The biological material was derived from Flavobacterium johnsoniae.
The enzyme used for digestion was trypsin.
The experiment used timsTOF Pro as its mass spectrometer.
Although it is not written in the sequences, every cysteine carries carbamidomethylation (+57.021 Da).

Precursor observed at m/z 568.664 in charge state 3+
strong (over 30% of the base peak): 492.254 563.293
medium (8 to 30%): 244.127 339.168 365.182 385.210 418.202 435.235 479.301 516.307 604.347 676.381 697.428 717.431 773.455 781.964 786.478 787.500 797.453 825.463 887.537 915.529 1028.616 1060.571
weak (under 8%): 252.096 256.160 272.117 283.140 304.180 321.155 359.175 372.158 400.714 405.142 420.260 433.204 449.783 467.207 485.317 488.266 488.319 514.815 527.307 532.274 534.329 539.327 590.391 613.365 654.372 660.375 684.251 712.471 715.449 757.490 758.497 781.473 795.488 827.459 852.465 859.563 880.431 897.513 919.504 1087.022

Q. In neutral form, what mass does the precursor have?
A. From (m/z − 1.00728) × 3 we get 1702.970 Da.

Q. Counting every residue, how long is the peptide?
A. 16 amino acid residues.

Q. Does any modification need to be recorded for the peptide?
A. Nope.

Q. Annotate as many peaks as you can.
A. y3 = 435.235, y4 = 492.254, y5 = 563.293, y6 = 676.381, y10 = 1060.571, y14²⁺ = 781.473, b7 = 715.449, b8 = 786.478, b9 = 915.529, b10 = 1028.616, b10²⁺ = 514.815, y2-NH3 = 321.155, y3-NH3 = 418.202, b7-H2O = 697.428, b9-H2O = 897.513, a8 = 758.497, a9 = 887.537, AAEL internal = 385.210

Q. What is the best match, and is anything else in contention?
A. AAIFLKAAELIAGPYR (0.99)

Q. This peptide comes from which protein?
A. L-glutamate gamma-semialdehyde dehydrogenase (BKM63_09760, A0A1J7CK39), residues 104 to 119; the same sequence is also encoded elsewhere (other genes: 1).